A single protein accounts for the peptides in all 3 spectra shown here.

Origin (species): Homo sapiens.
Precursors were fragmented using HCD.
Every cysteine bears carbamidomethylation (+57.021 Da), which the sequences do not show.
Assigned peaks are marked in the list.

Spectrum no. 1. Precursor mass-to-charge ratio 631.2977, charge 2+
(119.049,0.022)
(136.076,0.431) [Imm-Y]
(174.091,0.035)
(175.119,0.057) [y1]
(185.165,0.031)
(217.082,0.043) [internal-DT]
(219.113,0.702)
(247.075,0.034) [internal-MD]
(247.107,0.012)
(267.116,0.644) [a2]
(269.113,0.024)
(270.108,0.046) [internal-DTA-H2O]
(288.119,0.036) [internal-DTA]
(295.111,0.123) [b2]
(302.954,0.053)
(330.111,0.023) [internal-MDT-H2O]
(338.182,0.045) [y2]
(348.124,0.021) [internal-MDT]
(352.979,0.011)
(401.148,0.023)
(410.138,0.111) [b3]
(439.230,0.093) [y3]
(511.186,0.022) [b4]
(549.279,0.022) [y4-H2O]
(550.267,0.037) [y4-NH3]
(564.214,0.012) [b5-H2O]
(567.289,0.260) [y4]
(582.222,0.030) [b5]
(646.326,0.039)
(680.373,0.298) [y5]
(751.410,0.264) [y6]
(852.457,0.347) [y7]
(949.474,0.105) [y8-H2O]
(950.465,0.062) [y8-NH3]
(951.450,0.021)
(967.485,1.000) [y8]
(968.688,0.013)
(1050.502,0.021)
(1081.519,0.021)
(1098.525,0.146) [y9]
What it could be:
#1 YMDTAIQTYR (confidence 0.99)

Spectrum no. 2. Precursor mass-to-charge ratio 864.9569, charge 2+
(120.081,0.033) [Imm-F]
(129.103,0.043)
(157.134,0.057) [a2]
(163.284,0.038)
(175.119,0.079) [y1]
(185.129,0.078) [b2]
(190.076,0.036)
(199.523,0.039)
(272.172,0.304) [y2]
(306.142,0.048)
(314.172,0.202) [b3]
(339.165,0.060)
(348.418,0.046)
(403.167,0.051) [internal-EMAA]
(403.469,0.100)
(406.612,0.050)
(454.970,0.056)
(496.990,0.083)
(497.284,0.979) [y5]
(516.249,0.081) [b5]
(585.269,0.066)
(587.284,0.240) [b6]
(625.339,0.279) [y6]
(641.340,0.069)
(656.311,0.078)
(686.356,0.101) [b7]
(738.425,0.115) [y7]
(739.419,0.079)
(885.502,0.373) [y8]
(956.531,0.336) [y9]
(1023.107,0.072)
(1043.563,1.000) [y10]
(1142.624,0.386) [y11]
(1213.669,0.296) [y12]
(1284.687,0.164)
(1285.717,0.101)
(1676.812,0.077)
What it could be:
#1 ALEMAAVSAFLQPGAPR (confidence 0.99)

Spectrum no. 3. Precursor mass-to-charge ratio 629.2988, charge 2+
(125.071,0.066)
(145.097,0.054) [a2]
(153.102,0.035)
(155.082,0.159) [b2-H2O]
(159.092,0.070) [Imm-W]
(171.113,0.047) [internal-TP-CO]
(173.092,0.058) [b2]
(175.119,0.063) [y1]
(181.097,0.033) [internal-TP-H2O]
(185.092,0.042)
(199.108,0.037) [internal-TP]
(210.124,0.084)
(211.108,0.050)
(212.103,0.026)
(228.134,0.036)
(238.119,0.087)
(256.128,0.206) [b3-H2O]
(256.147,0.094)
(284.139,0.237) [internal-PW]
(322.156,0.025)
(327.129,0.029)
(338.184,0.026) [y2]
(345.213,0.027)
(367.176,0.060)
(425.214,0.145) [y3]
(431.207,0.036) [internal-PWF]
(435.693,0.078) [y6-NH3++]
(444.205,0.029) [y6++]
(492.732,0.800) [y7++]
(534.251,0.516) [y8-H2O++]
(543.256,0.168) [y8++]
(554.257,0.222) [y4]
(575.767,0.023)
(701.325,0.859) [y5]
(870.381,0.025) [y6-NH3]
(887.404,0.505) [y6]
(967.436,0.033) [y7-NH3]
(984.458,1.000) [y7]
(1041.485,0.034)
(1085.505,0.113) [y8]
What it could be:
#1 ATTPWFESYR (confidence 0.99)

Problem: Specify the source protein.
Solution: Trafficking protein particle complex subunit 8 (TRAPPC8, Q9Y2L5).

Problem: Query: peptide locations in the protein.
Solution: ATTPWFESYR (118-127), ALEMAAVSAFLQPGAPR (462-478), YMDTAIQTYR (484-493).

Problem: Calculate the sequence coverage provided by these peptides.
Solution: The peptides include 37 of the 1435 residues of the protein (3%).